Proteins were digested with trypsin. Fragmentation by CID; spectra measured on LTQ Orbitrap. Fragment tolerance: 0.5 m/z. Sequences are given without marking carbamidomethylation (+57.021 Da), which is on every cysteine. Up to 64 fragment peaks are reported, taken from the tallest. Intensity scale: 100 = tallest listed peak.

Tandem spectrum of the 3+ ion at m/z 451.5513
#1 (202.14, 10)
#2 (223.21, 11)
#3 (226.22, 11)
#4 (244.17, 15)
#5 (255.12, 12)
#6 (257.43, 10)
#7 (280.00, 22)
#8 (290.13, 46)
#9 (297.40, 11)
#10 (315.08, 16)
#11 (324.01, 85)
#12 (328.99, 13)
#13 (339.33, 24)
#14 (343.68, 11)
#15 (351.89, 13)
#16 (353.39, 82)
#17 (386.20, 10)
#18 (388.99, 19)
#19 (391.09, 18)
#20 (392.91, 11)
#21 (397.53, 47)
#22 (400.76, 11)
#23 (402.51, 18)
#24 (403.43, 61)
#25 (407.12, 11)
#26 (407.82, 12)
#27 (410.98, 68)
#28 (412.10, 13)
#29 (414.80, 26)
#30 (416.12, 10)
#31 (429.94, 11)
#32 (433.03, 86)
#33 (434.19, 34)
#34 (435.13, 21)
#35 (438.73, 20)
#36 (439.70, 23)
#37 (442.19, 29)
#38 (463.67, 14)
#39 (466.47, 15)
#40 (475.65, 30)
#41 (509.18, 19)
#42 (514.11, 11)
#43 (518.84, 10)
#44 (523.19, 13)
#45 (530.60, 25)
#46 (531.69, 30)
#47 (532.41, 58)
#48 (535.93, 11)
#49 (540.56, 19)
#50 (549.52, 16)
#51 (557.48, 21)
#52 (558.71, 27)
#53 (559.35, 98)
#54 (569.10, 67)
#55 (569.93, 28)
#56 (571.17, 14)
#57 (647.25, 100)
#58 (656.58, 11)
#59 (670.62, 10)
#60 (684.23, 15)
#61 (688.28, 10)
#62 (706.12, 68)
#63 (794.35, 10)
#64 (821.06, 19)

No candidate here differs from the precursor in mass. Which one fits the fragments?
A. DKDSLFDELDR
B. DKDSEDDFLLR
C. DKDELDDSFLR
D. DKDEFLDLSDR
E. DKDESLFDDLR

The answer is A.

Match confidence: high, 99%
Assignments: [(244.17, "b2"), (290.13, "y2"), (324.01, "y5++"), (397.53, "y6++"), (403.43, "y3"), (410.98, "b7++"), (475.65, "b8++"), (532.41, "y4 or b9++"), (559.35, "b5"), (647.25, "y5"), (794.35, "y6")]